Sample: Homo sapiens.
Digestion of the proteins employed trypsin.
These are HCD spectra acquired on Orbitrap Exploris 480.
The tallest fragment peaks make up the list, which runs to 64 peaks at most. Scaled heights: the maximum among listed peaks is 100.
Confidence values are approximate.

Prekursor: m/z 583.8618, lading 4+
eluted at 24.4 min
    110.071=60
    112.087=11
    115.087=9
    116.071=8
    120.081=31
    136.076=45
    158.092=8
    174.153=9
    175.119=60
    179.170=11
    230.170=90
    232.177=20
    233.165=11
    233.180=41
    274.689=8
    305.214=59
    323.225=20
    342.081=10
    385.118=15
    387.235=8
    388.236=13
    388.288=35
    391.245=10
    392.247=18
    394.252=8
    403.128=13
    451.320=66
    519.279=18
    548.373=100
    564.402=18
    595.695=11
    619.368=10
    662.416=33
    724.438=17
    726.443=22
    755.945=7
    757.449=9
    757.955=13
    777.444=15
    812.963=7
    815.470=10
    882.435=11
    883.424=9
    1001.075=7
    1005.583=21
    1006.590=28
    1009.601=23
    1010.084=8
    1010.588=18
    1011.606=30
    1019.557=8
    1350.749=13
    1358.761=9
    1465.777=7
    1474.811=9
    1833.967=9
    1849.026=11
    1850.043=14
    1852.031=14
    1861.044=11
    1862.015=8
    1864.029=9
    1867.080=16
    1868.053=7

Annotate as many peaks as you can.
{"451.32": "y(1)+", "548.37": "y(2)+", "274.69": "y(2)++", "662.42": "y(3)+", "777.44": "y(4)+", "726.44": "y(7)++", "392.25": "b(1)+", "595.70": "b(8)+++", "305.21": "tag ion"}

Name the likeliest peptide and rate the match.
[TMTpro]-SGK[TMTpro]K[TMTpro]LEDNPK[TMTpro] 0.99

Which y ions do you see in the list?
y1, y2, y3, y4 and y7.

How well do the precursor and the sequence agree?
The deviation from the calculated m/z of 583.8640 is -3.7 ppm.